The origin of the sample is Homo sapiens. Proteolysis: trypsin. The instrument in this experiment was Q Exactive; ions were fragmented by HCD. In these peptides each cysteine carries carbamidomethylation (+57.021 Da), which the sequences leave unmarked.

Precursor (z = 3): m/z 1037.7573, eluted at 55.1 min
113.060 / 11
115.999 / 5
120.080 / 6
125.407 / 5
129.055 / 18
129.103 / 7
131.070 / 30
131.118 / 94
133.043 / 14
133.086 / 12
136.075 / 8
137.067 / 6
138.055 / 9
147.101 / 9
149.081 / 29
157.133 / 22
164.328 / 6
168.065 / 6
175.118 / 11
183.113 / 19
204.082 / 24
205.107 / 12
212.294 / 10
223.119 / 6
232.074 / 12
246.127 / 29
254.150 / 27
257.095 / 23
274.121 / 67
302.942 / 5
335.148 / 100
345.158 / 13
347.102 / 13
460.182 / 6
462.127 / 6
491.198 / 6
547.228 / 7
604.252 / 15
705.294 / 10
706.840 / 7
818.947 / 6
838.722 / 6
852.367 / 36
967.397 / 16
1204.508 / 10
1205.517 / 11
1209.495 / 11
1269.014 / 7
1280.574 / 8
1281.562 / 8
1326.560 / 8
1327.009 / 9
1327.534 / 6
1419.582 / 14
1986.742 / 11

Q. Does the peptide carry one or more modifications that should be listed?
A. No, there is none to report.

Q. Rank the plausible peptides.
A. LCADDECSMLMYRGEALEDFTGPDCR
Confidence in the match: 0.99
Alternative assignments: -

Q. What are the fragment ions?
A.
120.080 → immonium F
133.043 → immonium C(cam)
136.075 → immonium Y
175.118 → y1
204.082 → int CA-CO
232.074 → int CA
246.127 → a2
274.121 → b2
335.148 → y2
345.158 → b3
347.102 → int CAD
460.182 → b4
462.127 → int CADD
547.228 → y4
604.252 → y5
705.294 → y6
852.367 → y7
967.397 → y8
1204.508 → y20^2
1269.014 → y21^2
1280.574 → y11
1326.560 → y22^2
1419.582 → y24^2